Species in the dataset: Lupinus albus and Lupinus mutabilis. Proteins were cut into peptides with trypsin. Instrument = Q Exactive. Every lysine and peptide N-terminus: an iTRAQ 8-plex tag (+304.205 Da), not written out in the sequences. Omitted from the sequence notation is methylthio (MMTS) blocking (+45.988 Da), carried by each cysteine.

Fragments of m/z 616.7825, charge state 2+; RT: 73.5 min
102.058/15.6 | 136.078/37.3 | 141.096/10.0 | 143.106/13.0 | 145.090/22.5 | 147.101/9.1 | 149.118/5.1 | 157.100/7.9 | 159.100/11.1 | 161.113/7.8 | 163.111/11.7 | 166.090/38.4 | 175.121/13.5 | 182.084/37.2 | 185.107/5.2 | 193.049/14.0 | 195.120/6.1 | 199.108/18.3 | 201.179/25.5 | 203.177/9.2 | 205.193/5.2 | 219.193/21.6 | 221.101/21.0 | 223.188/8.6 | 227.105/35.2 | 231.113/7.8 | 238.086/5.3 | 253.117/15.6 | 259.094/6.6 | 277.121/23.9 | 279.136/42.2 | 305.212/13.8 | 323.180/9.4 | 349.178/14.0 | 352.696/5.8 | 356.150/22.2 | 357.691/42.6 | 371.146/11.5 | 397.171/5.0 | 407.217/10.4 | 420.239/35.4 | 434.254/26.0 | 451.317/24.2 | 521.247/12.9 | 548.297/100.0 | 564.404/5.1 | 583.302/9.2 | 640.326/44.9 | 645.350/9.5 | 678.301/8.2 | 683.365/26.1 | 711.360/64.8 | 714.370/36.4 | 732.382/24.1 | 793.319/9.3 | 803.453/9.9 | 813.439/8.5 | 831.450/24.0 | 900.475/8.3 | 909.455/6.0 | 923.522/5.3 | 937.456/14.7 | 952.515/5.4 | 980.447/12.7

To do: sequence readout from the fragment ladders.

The precursor ion at m/z 616.7825 carries charge 2+, so its neutral mass is 1231.550 Da.

b ladder, starting at 1.007 for a proton, read from the N-terminus:
b1 434.254: +433.247 = E with the terminal +304.21
b2 548.297: +114.043 = N
b3 645.350: +97.053 = P
b4 732.382: +87.032 = S
b5 831.450: +99.068 = V
b6 980.447: +148.997 = C(+45.99)
How far from the last b ion to MH+ minus water? 234.10 = a gap that may be A + Y, or F + S, or H + P (this step gives no order)

Together the steps give ENPSVC[234.10], with each open stretch written as its mass.

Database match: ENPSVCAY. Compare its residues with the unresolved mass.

The gap of 234.10 is AY, calculated 234.100.
Total: 1231.552 Da calculated, 1231.550 Da from the precursor.

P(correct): 99%
Labelled peaks: 253.117: y2, 305.212: tag ion, 434.254: b1, 548.297: b2, 645.350: b3, 714.370: b4-H2O, 732.382: b4, 803.453: a5, 813.439: b5-H2O, 831.450: b5, 980.447: b6